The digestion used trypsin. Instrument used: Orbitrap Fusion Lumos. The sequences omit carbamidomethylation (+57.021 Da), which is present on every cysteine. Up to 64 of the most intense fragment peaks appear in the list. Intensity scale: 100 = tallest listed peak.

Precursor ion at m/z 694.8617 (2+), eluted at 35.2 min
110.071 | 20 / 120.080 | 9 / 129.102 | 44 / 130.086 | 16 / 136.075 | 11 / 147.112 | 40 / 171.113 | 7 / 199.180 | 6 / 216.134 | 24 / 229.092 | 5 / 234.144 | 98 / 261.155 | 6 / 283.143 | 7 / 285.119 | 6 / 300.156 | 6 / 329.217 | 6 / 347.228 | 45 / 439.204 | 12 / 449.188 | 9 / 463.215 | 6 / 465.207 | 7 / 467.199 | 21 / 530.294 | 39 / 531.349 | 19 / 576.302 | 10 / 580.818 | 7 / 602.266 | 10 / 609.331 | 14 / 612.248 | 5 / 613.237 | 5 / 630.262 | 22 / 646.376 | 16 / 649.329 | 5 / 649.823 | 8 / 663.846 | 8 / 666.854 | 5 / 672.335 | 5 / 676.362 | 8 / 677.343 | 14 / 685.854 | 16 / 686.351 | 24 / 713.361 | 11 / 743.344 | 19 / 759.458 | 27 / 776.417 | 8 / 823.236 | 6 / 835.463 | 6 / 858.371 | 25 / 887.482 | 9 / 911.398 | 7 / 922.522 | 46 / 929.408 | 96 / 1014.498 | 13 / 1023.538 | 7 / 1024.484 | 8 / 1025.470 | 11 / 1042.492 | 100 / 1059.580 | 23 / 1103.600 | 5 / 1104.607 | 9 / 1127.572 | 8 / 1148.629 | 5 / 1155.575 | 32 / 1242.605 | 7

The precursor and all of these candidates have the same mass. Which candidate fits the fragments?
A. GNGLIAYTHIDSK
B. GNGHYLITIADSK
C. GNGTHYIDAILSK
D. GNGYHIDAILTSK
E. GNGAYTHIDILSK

Option: C; peptide: GNGTHYIDAILSK.

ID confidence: secure
Peak annotations: y1 = 147.112, y2 = 234.144, y3 = 347.228, y5 = 531.349, y6 = 646.376, y7 = 759.458, y8 = 922.522, y9 = 1059.580, y9^2+ = 530.294, y10^2+ = 580.818, y11^2+ = 609.331, b3 = 229.092, b5 = 467.199, b6 = 630.262, b7 = 743.344, b8 = 858.371, b9 = 929.408, b9^2+ = 465.207, b10 = 1042.492, b11 = 1155.575, b12 = 1242.605, y1-18 = 129.102, y1-17 = 130.086, y2-18 = 216.134, y3-18 = 329.217, b5-18 = 449.188, b6-18 = 612.248, b6-17 = 613.237, b9-18 = 911.398, b10-18 = 1024.484, b10-17 = 1025.470, a5 = 439.204, a6 = 602.266, a10 = 1014.498, parent-18^2+ = 685.854, parent-17^2+ = 686.351, internal IDA = 300.156, internal YIDA = 463.215, imm(H) = 110.071, imm(Y) = 136.075